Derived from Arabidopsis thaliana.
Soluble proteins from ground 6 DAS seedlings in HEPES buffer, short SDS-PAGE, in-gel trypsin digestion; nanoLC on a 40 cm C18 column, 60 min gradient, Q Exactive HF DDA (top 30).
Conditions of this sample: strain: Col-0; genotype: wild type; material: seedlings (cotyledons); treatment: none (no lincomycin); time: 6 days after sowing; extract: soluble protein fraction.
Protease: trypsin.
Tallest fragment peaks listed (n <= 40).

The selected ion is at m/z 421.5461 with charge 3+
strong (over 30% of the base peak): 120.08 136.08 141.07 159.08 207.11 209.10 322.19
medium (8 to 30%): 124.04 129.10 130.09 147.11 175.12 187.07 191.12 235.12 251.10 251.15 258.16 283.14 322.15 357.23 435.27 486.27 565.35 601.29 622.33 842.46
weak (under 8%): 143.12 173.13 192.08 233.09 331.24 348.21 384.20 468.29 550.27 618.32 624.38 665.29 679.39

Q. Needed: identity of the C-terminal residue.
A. Lysine, written K.

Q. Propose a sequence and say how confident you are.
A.
  GESFYNPHIAK (99%)

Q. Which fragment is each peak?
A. 120.08 -> immonium F, 129.10 -> y1-H2O, 130.09 -> y1-NH3, 136.08 -> immonium Y, 147.11 -> y1, 159.08 -> a2, 187.07 -> b2, 322.19 -> int(HIA), 331.24 -> y3, 348.21 -> int(PHI), 468.29 -> y4, 565.35 -> y5, 679.39 -> y6, 842.46 -> y7

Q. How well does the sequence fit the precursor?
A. The deviation from the calculated m/z of 421.5437 is +5.8 ppm.

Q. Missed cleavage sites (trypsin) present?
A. No site was missed.

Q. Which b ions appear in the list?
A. b2.